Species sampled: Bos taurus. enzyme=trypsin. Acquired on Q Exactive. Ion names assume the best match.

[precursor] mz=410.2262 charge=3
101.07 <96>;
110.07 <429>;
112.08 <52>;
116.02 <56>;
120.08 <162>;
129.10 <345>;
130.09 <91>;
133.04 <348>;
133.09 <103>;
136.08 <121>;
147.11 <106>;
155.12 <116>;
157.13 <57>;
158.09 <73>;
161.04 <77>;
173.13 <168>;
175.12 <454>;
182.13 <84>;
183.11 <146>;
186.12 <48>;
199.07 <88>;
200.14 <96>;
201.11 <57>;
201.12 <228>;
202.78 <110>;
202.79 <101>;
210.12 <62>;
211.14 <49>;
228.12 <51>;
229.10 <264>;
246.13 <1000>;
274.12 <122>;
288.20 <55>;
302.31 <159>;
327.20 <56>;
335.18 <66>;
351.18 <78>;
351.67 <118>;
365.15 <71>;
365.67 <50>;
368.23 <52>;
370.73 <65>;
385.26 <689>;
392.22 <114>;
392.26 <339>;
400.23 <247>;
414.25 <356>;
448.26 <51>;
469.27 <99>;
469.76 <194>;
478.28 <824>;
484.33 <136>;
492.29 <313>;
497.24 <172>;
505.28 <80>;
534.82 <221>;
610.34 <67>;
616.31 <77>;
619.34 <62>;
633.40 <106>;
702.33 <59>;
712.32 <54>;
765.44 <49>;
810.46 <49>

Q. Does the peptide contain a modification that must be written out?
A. Yes, it is modified: carbamidomethylation on C1.

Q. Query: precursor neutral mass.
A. 1227.657 Da, from (m/z − 1.00728) × 3.

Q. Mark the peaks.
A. 175.12 y1 +R | 400.23 y4 +PGA | 370.73 y7++ +LAR | 414.25 y8++ +S | 478.28 y9++ +Q | 534.82 y10++ +L | 274.12 b2 +C(+57.02)L | 158.09 y1-NH3 | 610.34 y6-NH3 | 810.46 y8-NH3 | 469.27 y9-H2O++ | 469.76 y9-NH3++ | 133.04 a1 | 246.13 a2 | 101.07 Imm-Q

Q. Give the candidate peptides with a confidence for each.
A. C(+57.02)LQSLARPGAR
Probability: 99%

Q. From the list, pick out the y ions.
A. y1, y4, y7, y8, y9 and y10.

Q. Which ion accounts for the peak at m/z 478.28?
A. m/z 478.28 represents y9++, namely the last 9 residues (QSLARPGAR), charge 2+.